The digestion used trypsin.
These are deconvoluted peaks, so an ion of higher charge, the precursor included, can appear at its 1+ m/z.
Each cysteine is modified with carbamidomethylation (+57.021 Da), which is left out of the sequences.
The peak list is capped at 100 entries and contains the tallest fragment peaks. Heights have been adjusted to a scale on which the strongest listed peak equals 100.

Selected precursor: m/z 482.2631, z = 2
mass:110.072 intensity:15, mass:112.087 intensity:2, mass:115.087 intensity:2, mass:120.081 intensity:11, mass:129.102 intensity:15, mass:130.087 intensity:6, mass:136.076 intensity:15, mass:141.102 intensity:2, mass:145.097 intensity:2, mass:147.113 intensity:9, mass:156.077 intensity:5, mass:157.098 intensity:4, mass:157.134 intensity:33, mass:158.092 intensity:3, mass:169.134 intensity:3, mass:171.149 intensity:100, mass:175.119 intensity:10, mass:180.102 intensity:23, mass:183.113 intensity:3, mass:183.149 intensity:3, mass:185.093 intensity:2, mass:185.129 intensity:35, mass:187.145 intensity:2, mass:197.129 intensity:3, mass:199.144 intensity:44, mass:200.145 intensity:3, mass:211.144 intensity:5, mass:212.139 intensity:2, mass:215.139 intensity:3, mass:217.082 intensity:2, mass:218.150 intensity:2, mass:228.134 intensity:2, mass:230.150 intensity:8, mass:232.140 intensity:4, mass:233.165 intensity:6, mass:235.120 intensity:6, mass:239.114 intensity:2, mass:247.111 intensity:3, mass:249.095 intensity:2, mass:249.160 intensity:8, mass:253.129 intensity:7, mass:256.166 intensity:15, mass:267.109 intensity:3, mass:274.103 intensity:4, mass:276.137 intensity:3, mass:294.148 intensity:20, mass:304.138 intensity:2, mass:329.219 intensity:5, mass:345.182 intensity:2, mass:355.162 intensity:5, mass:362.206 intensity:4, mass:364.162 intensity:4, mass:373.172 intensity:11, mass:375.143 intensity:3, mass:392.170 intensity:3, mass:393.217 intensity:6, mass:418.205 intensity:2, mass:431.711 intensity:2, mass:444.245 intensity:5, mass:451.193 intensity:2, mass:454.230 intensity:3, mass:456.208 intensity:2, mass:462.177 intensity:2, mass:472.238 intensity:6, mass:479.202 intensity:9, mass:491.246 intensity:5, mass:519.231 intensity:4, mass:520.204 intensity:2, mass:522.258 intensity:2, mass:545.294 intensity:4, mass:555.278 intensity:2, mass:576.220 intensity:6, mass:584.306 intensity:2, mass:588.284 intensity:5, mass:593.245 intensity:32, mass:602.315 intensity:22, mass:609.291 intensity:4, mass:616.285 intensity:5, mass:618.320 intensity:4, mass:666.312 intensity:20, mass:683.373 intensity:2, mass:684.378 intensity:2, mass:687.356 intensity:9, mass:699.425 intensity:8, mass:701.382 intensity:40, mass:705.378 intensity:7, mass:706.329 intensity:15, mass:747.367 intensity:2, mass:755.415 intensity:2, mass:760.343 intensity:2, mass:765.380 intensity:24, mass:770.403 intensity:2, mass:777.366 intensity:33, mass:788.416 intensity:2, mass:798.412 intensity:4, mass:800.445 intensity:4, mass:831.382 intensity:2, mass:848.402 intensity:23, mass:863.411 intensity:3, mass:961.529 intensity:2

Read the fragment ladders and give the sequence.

A precursor at m/z 482.2631 with charge 2+ means a neutral mass of 962.512 Da.

y ions: C-terminus first, starting mass water plus a proton (19.018):
y1 147.113: +128.095 = K
y2 294.148: +147.035 = M(+15.99)
y3 393.217: +99.069 = V
y4 522.258: +129.041 = E
y5 609.291: +87.033 = S
y6 666.312: +57.021 = G
y7 765.380: +99.068 = V
Difference between MH+ and the last y ion: 198.14 = tentatively V + V

Result: [198.14]VGSEVM(ox)K, incomplete where a mass is shown.

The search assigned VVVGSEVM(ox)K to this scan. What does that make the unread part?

198.14 Da is VV, whose residues add up to 198.137.
Whole peptide: calculated 962.511 Da, measured 962.512.

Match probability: 99%
Assignments:
mz,ion
129.10,y1-18
130.09,y1-17
147.11,y1
171.15,a2
199.14,b2
230.15,y2-64
256.17,internal VVG
274.10,internal GSE
276.14,y2-18
294.15,y2
329.22,y3-64
373.17,internal VGSE
393.22,y3
522.26,y4
545.29,y5-64
602.32,y6-64
609.29,y5
666.31,y6
701.38,y7-64
747.37,y7-18
765.38,y7
800.45,y8-64